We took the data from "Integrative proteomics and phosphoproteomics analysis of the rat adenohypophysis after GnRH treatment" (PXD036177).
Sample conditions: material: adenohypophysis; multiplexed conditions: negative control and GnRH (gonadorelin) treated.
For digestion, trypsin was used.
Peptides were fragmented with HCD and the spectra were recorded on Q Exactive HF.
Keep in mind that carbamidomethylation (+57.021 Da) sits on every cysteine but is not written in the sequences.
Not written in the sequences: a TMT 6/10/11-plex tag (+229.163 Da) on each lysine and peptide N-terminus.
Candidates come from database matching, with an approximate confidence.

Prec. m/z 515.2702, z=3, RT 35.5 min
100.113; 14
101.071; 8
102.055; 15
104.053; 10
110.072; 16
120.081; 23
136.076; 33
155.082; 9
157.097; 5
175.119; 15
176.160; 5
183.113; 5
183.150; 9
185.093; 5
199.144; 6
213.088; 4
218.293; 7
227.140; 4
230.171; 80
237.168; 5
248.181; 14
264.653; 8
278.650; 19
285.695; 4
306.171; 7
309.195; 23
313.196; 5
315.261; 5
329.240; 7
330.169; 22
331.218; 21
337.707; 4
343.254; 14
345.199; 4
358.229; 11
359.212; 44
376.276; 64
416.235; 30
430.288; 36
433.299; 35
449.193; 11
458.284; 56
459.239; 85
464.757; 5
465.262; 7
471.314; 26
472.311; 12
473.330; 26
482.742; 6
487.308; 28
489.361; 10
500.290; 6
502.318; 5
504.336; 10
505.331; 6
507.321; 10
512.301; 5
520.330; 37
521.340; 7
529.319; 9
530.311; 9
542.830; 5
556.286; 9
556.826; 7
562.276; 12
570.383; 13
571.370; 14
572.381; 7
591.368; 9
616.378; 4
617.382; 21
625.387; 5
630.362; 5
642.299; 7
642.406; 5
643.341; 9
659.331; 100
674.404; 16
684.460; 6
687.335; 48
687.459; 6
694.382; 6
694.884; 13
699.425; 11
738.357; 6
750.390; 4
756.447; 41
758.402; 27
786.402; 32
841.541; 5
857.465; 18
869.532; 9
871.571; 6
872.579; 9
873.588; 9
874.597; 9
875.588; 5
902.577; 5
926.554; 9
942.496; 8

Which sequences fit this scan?
DNPMVVPLCNR 99%

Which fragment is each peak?
- 659.331: y(5)
- 459.239: b(2)
- 230.171: intact tag
- 687.335: b(4)
- 786.402: b(5)
- 758.402: y(6)
- 330.169: y(5)^2+
- 857.465: y(7)
- 175.119: y(1)
- 562.276: y(4)
- 449.193: y(3)
- 104.053: M immonium
- 556.286: b(3)
- 642.299: y(5)-NH3
- 345.199: b(1)

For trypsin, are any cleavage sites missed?
None were missed.

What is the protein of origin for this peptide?
Valine--tRNA ligase (Vars1, Q04462), residues 655 to 665; the same sequence is also encoded elsewhere (other genes: 1).